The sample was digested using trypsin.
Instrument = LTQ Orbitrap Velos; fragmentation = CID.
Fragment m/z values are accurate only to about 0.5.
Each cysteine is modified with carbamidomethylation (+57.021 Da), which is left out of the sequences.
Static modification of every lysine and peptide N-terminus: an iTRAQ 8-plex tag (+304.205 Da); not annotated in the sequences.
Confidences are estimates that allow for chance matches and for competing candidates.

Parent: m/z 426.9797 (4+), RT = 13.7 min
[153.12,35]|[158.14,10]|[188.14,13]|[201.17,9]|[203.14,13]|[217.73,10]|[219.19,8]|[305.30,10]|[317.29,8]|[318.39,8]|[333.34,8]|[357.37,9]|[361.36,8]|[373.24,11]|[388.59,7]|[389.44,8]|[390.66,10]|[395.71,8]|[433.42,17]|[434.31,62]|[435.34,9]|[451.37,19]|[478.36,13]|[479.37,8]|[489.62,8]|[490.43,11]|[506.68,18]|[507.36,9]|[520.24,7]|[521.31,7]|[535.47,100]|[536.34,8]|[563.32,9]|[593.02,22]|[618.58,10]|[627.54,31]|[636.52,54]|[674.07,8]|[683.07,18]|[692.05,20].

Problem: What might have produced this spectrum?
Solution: ESDGFREEK
Estimated confidence: firm
Lower-ranked matches: nothing close

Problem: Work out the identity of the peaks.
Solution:
451.37	y1 +K
506.68	y5 2+
535.47	y6 2+ +G
357.37	y6 3+
593.02	y7 2+ +D
395.71	y7 3+
636.52	y8 2+ +S
434.31	b1 +E
433.42	y4 2+ or y1-H2O
563.32	b7 2+ or y2-NH3
627.54	b8 2+ or y8-H2O 2+
435.34	b1 13C

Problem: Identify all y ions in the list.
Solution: y1, y5, y6, y7 and y8.

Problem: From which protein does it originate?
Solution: Mitochondrial fission regulator (Q7TP73, Rattus norvegicus), residues 590 to 598; it is shared, with other genes numbering 1.

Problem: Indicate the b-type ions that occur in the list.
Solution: b1.